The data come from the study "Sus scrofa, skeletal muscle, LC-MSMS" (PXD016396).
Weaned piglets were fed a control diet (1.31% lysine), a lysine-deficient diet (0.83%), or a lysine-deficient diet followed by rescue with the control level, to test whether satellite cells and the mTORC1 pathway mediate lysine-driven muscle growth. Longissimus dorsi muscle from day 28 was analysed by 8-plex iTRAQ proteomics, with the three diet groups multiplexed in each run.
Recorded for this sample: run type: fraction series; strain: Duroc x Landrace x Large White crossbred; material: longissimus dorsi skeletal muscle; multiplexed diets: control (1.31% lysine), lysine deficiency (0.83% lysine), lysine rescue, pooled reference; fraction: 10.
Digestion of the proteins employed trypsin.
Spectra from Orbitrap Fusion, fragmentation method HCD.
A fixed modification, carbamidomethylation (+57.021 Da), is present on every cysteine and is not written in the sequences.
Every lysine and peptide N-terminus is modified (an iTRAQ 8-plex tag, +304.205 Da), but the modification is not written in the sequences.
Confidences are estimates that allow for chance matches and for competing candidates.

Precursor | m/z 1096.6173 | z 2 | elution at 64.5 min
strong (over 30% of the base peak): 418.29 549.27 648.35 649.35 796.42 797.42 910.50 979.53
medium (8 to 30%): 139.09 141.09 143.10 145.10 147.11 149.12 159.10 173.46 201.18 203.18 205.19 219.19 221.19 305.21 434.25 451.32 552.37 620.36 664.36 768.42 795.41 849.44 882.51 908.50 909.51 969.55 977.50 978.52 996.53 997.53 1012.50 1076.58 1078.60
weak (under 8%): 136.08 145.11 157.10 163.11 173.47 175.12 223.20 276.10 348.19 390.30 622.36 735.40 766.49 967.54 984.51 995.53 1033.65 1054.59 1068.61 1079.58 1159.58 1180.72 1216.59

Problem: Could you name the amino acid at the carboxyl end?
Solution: K, that is, lysine.

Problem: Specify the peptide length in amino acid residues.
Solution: The peptide is 14 residues long.

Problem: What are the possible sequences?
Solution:
1. IMDANYFGPITLTK 0.99

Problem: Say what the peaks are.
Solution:
mz,ion
136.08,imm(Y)
390.30,a1
418.29,b1
451.32,y1
552.37,y2
664.36,b3
735.40,b4
766.49,y4
849.44,b5
984.51,a6
1012.50,b6
1033.65,y7
1159.58,b7
1180.72,y8
1216.59,b8

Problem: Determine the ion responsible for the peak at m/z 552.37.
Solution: m/z 552.37 is identified as y2, representing the last 2 residues (TK), charge 1+.

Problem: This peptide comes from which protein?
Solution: Dehydrogenase/reductase SDR family member 7C (DHRS7C, A0A8W4FF55), residues 156 to 169 (not unique: other genes encoding it, 14).

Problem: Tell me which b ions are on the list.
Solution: b1, b3, b4, b5, b6, b7 and b8.